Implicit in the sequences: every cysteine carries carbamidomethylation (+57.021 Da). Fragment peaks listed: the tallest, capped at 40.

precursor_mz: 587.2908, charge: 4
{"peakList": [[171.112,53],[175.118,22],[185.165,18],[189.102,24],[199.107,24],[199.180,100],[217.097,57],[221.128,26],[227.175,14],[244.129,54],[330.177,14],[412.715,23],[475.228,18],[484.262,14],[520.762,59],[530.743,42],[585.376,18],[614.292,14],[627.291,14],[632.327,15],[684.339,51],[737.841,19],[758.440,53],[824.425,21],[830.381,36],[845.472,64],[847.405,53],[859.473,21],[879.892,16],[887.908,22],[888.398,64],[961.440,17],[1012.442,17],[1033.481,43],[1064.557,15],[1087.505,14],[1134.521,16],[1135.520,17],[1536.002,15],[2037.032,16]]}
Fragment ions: 175.12 [y1 +R]; 484.26 [y4 +THA]; 684.34 [y6 +AE]; 847.41 [y7 +Y]; 1033.48 [y8 +W]; 1134.52 [y9 +T]; 830.38 [y14^2]; 887.91 [y15^2 +D]; 961.44 [y16^2 +F]; 530.74 [y18^4 +PT]; 227.18 [b2 +LI]; 627.29 [y10-H2O^2]; 199.18 [a2]; 1135.52 [y9+i]
Sequence: LIPTFDSVAMHTWYAETHAR (firm)
Mods: none; Elemental formula: C107H156N28O30S; Monoisotopic mass: 2345.1263 Da; Mass error: +3.3 ppm; Backbone bonds with an ion: 10 of 19; Protein: Microtubule-associated protein 1S (MAP1S, Q66K74); Residues: 1011-1030; Species: Homo sapiens

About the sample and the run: The sample originates from Homo sapiens. The sample: strain: K562; treatment: none (nuclear proteome); extract: nuclear extract, FASP digest; method: label-free, SAX fractionation; fraction: SAX pH 5. Fragmentation by HCD.